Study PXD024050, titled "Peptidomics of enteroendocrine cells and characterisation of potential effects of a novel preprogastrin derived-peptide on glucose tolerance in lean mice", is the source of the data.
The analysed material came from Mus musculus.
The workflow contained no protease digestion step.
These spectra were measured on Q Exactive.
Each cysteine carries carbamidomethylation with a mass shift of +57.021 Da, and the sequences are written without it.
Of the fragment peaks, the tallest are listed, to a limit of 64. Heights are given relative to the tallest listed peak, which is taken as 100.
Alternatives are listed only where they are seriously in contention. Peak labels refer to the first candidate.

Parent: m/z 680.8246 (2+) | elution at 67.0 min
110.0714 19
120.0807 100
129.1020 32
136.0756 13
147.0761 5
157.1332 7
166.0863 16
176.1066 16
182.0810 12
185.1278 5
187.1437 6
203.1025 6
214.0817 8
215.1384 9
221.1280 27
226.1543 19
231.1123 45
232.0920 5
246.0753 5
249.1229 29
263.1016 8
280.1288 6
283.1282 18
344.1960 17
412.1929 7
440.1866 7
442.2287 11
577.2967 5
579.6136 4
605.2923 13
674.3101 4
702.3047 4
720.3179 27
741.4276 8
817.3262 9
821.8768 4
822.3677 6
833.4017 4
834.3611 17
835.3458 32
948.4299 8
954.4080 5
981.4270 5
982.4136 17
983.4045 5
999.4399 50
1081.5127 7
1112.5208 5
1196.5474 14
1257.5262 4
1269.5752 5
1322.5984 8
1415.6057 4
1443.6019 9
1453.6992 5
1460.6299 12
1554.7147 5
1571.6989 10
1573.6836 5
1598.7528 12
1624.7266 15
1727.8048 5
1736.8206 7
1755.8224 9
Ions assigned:
- y1 +F, 166.09
- y2 +N, 280.13
- y8, 999.44
- y9 +I, 1112.52
- b2 +FT, 249.12
- b9, 1081.51
- y2-NH3, 263.10
- y8-H2O, 981.43
- y8-NH3, 982.41
- y10-NH3, 1196.55
- b2-H2O, 231.11
- b3-H2O, 344.20
- a2, 221.13
- int. TI-CO, 187.14
- int. TI, 215.14
- int. PK, 226.15
- int. PKTD, 442.23
- int. PKTDY, 605.29
- int. PKTDYD, 720.32
- imm F, 120.08
- imm Y, 136.08
Candidate: FTIPKTDYDNF
Confidence: 90%
Alternatives: none
Mods: none; Mass error: -0.0 ppm; Matched intensity: 54%; Bond coverage: 4 of 10
Probable second peptide in the scan: SSGAHGEEGSARMWKALTY, charge 3, m/z 679.99; its peaks: y1 182.08, b3 232.09, y2 283.13, b5 440.19, b13 1257.53, b14 1443.60, b15 1571.70, y14 1598.75, b17 1755.82